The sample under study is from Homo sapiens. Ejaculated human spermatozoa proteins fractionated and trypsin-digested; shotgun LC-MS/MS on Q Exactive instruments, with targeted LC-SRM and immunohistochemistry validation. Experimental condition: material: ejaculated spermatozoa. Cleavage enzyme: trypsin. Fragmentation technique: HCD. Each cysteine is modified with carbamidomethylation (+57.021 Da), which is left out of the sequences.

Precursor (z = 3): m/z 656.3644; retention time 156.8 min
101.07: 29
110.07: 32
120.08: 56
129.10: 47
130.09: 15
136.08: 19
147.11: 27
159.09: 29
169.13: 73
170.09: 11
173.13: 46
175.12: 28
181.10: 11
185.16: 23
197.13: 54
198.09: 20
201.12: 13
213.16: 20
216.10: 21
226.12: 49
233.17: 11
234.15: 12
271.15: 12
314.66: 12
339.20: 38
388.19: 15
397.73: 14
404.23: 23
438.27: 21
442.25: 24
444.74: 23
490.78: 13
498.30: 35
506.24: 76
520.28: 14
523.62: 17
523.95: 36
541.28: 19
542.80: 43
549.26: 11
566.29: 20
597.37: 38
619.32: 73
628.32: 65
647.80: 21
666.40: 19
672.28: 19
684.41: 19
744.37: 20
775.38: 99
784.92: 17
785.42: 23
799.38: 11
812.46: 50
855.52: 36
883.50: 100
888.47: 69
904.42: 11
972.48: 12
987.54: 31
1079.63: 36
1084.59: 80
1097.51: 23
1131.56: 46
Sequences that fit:
#1 RVLEVSQAPVIFSHSAAR, probability 99%
Modifications: none
Formula: C87H143N27O25
Mass error: -1.8 ppm
Protein match: Dipeptidase 3 (DPEP3, Q9H4B8)
Protein positions: 277-294
Taxon: Homo sapiens
Measured neutral mass: 1966.071 Da
Stretches of unproven order: R1-E4, S6-Q7, S15-A17
Matched peaks: [(883.50, "b8"), (775.38, "y7"), (1084.59, "y10"), (169.13, "internal PV-CO"), (888.47, "y8"), (628.32, "y6"), (120.08, "b2-NH3++"), (197.13, "internal PV"), (812.46, "b7"), (542.80, "y10++"), (597.37, "b5"), (1079.63, "b10"), (498.30, "b4"), (110.07, "imm(H)"), (987.54, "y9"), (101.07, "imm(Q)"), (175.12, "y1"), (442.25, "b8++"), (404.23, "y4"), (185.16, "internal VL-CO"), (444.74, "y8++"), (216.10, "internal SQ"), (213.16, "internal VL"), (198.09, "internal SQ-H2O"), (666.40, "b6-H2O"), (541.28, "y5"), (388.19, "y7++"), (397.73, "b7-H2O++"), (490.78, "b9++"), (314.66, "y6++"), (271.15, "y5++")]